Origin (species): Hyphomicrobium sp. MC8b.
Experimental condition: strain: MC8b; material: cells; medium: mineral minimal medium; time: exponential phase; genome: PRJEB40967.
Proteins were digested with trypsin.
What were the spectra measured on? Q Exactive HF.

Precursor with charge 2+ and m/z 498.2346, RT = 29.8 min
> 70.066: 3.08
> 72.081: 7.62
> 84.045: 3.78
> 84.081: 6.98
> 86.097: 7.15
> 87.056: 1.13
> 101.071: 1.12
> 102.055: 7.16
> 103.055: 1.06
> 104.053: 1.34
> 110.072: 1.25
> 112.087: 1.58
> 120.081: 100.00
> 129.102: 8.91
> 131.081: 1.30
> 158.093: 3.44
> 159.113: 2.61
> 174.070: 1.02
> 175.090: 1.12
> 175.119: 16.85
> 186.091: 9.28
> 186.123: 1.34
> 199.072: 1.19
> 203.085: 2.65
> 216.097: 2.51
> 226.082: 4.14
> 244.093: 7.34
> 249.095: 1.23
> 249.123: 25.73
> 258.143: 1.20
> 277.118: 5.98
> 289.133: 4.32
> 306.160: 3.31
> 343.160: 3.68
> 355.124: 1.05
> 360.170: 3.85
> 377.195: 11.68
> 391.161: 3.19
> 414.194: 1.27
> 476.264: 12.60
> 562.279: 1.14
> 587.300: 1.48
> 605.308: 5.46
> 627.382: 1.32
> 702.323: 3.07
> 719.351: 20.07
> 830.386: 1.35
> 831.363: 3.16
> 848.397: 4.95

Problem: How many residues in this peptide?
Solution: Its length is 8 residues.

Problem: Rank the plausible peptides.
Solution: FENEVAMR
Conf.: 0.99

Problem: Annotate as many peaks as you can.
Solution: 120.081 = imm. F; 249.123 = a2; 719.351 = y6; 175.119 = y1; 476.264 = y4; 377.195 = y3; 72.081 = imm. V; 244.093 = int EN; 102.055 = imm. E; 277.118 = b2; 605.308 = y5; 848.397 = y7; 289.133 = y2-NH3; 226.082 = int EN-H2O; 360.170 = y3-NH3; 84.045 = imm. E-H2O; 343.160 = int NEV; 158.093 = y1-NH3; 306.160 = y2; 391.161 = b3; 831.363 = y7-NH3; 702.323 = y6-NH3; 203.085 = int AM; 216.097 = int EN-CO; 112.087 = imm. R-NH3; 587.300 = y5-H2O; 830.386 = y7-H2O; 104.053 = imm. M; 87.056 = imm. N; 175.090 = int AM-CO

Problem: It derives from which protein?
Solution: Lon protease (lon, A0A1I7MTX0, Hyphomicrobium facile), residues 606 to 613; it is shared, with other genes numbering 1.